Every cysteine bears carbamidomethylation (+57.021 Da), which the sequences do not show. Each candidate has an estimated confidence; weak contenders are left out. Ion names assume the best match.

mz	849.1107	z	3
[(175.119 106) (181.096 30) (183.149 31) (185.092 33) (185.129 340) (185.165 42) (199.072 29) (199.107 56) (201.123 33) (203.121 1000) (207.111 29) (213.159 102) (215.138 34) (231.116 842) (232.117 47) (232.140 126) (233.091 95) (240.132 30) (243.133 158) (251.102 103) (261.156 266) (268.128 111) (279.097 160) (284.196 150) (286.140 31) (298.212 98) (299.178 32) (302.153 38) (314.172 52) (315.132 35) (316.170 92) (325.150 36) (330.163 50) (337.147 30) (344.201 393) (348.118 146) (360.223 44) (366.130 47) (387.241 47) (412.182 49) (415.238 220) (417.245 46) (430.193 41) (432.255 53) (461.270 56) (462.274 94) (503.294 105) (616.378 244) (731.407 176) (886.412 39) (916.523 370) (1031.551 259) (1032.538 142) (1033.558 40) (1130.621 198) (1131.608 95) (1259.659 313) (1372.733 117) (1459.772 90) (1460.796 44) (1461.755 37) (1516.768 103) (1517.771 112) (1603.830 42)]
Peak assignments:
m/z 175.119: y1
m/z 232.140: y2
m/z 432.255: y4
m/z 503.294: y5
m/z 616.378: y6
m/z 731.407: y7
m/z 916.523: y9
m/z 1031.551: y10
m/z 1130.621: y11
m/z 1259.659: y12
m/z 1372.733: y13
m/z 1459.772: y14
m/z 1603.830: y16
m/z 231.116: b2
m/z 344.201: b3
m/z 415.238: b4
m/z 203.121: a2
m/z 387.241: a4
m/z 181.096: int PT-H2O
m/z 185.092: int SP
m/z 185.129: int LA
m/z 185.165: int VL-CO
m/z 199.107: int PT
m/z 201.123: int SI
m/z 213.159: int VL
m/z 215.138: int LE-CO
m/z 243.133: int LE
m/z 268.128: int SPT-H2O
m/z 284.196: int VLA
m/z 286.140: int SPT
m/z 298.212: int LAL
m/z 314.172: int ALE
m/z 330.163: int LES
m/z 430.193: int PTSGS
m/z 232.117: b2 M+1
Plausible peptides:
  MVLALESPTSGSIEVDGKDIASLGR - 0.99
Mods: none
Calculated monoisotopic mass: 2544.3105 Da
Error: -0.1 ppm
Share of listed intensity explained: 74%
Cleavages seen: 16 of 24
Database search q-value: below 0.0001
Measured neutral mass: 2544.310 Da

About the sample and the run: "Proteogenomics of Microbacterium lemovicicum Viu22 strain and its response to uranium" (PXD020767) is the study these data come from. Taxonomy: Microbacterium sp. LEw-1055. Shotgun proteomics of the bacterium Microbacterium lemovicicum Viu22 exposed to 10 µM uranyl nitrate versus an untreated control, sampled at 30 min, 4 h and 24 h. Proteins were identified against a database derived from the strain's complete genome. Proteins separated by SDS-PAGE, bands sliced and digested with trypsin; peptides analysed by nanoLC-MS/MS on a Q Exactive HF with a 180-min gradient. Recorded for this sample: strain: Viu22. Digestion: trypsin. Measured on Q Exactive HF.